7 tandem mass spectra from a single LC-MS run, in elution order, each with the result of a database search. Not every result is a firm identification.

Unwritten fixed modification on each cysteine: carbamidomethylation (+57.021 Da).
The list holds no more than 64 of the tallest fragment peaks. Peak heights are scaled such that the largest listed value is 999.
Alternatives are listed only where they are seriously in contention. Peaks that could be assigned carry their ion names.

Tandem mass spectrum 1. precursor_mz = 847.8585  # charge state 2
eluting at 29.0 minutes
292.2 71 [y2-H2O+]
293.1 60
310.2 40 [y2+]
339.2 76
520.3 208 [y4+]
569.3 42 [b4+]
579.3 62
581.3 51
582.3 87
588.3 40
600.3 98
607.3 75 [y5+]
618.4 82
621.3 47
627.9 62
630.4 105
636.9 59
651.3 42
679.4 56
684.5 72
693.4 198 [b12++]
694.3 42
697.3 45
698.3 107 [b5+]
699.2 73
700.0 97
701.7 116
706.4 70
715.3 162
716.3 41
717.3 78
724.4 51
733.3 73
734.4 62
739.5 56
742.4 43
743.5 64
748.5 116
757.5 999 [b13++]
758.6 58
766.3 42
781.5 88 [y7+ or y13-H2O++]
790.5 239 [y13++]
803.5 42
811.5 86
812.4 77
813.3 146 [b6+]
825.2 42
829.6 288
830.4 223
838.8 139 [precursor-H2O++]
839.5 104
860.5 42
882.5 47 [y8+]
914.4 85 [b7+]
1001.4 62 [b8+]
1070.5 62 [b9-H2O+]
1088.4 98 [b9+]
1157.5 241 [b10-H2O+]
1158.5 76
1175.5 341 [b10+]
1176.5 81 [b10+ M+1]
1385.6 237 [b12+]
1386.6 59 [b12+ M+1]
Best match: DCRHEN(deam)TSSSPIQY, good
Precursor error: +1.3 ppm | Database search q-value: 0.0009

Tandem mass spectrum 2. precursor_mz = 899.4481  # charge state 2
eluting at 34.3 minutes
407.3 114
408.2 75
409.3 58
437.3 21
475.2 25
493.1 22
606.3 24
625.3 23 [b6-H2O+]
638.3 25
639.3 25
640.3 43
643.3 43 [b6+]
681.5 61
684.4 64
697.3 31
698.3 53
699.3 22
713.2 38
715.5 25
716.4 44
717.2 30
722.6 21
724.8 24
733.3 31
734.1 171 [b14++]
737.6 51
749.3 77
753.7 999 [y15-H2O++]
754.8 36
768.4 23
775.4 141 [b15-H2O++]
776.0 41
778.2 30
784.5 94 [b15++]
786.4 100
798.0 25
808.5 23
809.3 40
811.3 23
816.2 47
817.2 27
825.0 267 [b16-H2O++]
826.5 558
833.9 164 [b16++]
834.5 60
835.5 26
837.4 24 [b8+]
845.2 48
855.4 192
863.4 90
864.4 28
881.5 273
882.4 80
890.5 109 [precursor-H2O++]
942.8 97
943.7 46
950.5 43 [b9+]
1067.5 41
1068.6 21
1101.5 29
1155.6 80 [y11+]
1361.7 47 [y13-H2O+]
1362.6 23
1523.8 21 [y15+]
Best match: HHSGHSPPISSQN(deam)VTVL, fair; or HHSGHSPPISSQ(deam)NVTVL, speculative
These differ only in where the modification sits.

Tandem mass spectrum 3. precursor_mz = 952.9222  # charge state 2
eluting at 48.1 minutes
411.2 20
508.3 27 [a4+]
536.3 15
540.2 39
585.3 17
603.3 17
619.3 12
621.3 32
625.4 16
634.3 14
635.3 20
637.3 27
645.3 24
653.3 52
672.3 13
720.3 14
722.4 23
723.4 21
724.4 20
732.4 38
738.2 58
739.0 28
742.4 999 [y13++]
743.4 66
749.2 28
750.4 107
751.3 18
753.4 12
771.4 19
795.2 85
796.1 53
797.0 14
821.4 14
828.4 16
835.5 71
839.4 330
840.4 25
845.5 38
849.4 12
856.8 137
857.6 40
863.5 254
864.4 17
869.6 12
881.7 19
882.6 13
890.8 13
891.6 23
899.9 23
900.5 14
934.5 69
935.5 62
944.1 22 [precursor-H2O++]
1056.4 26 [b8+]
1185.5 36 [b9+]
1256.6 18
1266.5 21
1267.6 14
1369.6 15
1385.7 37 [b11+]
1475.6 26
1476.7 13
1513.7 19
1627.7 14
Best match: TRYDYEEVEAEGANKM, firm
Precursor error: +2.1 ppm | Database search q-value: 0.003

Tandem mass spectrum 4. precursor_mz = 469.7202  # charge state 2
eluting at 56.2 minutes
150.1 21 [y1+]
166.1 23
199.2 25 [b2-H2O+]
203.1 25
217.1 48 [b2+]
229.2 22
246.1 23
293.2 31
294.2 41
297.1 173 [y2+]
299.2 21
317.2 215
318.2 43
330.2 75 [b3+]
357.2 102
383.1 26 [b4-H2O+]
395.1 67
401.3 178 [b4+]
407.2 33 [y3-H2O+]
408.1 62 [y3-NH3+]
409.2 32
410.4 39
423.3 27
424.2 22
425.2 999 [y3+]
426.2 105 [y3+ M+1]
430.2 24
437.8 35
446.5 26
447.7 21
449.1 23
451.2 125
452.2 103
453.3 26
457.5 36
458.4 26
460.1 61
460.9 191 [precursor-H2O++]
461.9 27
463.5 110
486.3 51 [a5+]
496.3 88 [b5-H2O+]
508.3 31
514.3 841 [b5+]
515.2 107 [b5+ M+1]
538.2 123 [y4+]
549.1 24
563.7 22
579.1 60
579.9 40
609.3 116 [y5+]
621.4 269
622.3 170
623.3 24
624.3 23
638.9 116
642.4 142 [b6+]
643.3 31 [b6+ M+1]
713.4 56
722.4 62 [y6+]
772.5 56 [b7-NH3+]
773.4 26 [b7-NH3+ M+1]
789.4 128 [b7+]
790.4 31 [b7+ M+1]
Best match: SEIAIQM(ox)M, good; or SEIAIQMM(ox), speculative
These differ only in where the modification sits.
Precursor error: +1.0 ppm | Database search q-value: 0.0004

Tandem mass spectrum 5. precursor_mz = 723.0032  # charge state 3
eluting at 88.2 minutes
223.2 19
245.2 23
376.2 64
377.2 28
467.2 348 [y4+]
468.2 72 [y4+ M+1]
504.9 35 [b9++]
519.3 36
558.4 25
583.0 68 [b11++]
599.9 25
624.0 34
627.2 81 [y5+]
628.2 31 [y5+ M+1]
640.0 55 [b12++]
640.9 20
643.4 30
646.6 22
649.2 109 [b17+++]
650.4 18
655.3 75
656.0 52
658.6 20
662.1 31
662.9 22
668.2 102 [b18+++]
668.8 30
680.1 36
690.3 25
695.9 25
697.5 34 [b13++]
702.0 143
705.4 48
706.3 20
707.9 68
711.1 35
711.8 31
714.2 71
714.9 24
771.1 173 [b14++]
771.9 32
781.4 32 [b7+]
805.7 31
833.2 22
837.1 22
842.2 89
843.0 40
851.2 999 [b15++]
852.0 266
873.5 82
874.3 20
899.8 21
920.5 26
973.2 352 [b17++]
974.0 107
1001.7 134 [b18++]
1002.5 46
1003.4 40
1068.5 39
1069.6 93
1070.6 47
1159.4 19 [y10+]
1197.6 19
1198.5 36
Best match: LHSNN(deam)ITKVGVNDFCPM(ox)GF, tentative; or LHSN(deam)NITKVGVNDFCPM(ox)GF, tentative
These differ only in where the modification sits.

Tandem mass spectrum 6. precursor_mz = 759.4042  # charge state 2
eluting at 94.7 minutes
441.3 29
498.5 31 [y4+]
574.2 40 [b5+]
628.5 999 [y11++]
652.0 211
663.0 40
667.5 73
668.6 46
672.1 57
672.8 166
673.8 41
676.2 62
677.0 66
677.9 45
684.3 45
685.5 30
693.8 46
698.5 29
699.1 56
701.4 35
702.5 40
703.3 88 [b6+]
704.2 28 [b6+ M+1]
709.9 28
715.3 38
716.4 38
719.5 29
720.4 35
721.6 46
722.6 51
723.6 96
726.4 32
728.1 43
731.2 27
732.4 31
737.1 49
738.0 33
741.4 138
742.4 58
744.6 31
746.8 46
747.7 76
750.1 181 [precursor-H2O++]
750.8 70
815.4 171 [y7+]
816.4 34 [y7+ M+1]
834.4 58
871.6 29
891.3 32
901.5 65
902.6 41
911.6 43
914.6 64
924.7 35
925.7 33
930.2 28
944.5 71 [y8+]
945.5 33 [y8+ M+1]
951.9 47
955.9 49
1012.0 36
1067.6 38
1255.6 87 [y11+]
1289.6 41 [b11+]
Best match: VYPDVEPGYLRPL, firm
Precursor error: +0.8 ppm | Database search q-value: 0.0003

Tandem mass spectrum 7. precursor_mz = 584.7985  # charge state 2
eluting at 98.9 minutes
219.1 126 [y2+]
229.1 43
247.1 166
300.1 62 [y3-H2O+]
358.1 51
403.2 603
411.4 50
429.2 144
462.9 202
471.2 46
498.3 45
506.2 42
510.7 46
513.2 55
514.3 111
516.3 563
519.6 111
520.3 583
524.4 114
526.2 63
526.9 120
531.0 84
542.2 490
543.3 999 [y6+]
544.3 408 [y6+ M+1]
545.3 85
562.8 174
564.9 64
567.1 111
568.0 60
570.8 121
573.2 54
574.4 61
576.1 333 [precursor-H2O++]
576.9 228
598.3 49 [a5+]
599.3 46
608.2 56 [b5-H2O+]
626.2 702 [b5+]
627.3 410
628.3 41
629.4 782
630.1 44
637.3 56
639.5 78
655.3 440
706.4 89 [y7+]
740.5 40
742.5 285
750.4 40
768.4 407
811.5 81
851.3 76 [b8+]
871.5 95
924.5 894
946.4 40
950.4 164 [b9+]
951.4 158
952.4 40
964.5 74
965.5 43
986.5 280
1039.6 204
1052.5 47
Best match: ISDFYPGAVTV, good
Precursor error: +1.1 ppm | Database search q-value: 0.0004

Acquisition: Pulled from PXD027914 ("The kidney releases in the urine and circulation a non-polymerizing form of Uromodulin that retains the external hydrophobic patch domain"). This sample is of Homo sapiens origin. Protease used: chymotrypsin. For these spectra the fragmentation method was CID. Expect fragment mass errors of up to 0.5 m/z.